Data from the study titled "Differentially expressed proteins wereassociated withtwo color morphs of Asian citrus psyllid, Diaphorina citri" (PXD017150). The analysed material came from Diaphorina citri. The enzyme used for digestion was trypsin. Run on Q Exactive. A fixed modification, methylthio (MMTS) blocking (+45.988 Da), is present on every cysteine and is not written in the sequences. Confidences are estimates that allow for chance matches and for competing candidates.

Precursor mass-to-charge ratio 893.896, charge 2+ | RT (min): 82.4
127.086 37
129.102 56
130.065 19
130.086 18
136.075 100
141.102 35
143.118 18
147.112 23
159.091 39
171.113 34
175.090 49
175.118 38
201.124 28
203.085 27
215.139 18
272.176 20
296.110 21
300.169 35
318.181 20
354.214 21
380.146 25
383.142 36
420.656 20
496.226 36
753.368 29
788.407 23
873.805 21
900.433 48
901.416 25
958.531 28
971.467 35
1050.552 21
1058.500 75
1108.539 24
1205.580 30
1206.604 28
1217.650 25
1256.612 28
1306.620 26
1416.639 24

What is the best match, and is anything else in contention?
1. AMYDTFSAFGSILSCK [99%]

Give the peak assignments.
129.10 (y1-H2O); 130.09 (y1-NH3); 136.08 (imm(Y)); 147.11 (y1); 175.09 (a2); 201.12 (int SI); 203.09 (b2); 296.11 (y2); 380.15 (int YDT); 383.14 (y3); 496.23 (y4); 753.37 (y7); 900.43 (y8); 971.47 (y9); 1058.50 (y10); 1205.58 (y11); 1306.62 (y12)

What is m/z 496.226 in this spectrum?
m/z 496.226 is due to y4, that is, the last 4 residues (LSCK), charge 1+.

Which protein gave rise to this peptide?
Polyadenylate-binding protein 1-B-like (LOC103508930, A0A1S4EBF7), residues 116 to 131.

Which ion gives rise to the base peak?
Peak m/z 136.075 -> imm(Y): the immonium ion of tyrosine.